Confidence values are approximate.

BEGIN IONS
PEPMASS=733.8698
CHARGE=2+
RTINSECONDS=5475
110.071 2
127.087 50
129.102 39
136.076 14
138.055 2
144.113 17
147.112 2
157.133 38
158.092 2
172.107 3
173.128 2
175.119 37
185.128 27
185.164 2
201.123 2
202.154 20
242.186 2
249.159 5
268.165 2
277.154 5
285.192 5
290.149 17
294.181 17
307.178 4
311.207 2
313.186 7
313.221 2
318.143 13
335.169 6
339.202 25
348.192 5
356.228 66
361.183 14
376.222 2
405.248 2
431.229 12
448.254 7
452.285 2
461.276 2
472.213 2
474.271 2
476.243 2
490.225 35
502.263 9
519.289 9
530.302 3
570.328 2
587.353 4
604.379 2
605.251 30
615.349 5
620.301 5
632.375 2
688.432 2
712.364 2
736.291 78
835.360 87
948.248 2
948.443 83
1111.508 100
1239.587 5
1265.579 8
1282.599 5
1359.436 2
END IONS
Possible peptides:
* (+43.01)-ALKYLVMDEADR [95%]
Mods: carbamylation on the N-terminus
Elemental formula: C63H103N17O21S
Monoisotopic mass: 1465.7235 Da
Share of listed intensity explained: 66%
Backbone bonds with an ion: 10 of 11
Taxon: Homo sapiens
Observed mass: 1465.725 Da
Explained peaks: y9 1111.508, y7 835.360, y8 948.443, y6 736.291, b3 356.228, y1 175.119, y4 490.225, y5 605.251, b3-NH3 339.202, y2 290.149, y3 361.183, imm(Y) 136.076, b4-NH3 502.263, b4 519.289, int. YL-CO 249.159, y10²⁺ 620.301, b5-NH3 615.349, int. YL 277.154, y1-NH3 158.092, a5 604.379, int. YLV 376.222, int. LK 242.186, int. LKY 405.248, b5 632.375, y4-H2O 472.213

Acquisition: The sample was sourced from Homo sapiens. Recorded for this sample: strain: LoVo. The proteins underwent trypsin digestion. Fragmentation used: HCD.